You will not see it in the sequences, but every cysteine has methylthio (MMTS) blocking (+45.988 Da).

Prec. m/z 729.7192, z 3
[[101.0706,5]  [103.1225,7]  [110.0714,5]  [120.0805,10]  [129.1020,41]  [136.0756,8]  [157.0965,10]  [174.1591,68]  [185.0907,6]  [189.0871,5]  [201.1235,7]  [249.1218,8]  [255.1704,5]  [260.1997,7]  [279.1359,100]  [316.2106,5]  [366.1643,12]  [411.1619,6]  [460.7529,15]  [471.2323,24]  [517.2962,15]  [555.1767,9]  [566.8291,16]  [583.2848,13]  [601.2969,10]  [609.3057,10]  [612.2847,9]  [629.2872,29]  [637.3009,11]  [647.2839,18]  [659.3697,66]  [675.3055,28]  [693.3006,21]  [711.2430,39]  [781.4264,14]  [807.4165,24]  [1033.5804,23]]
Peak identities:
m/z 101.0706: immonium Q
m/z 110.0714: immonium H
m/z 120.0805: immonium F
m/z 136.0756: immonium Y
m/z 279.1359: y2
m/z 366.1643: y3
m/z 460.7529: b9 2+
m/z 517.2962: b10 2+
m/z 566.8291: b11 2+
m/z 781.4264: b15 2+
m/z 807.4165: b8
m/z 1033.5804: b10
Top candidate: KHAAGQDVILVVDNTFLSPY
P(correct): 90%
Alternative assignments: none
Modified residues: none
Calculated mass: 2186.1372 Da
Protein match: Cystathionine gamma-lyase (CYS3, P31373)
Residues: 167-186
Specificity: one end was not made by the enzyme
Residues the ladder does not order: K1-V8, V12-T15, F16-L17, P19-Y20

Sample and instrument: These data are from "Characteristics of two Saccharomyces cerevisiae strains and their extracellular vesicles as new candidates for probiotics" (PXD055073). Derived from Saccharomyces cerevisiae. Recorded for this sample: material: extracellular vesicles. The proteins were cleaved with trypsin. Instrument = Q Exactive.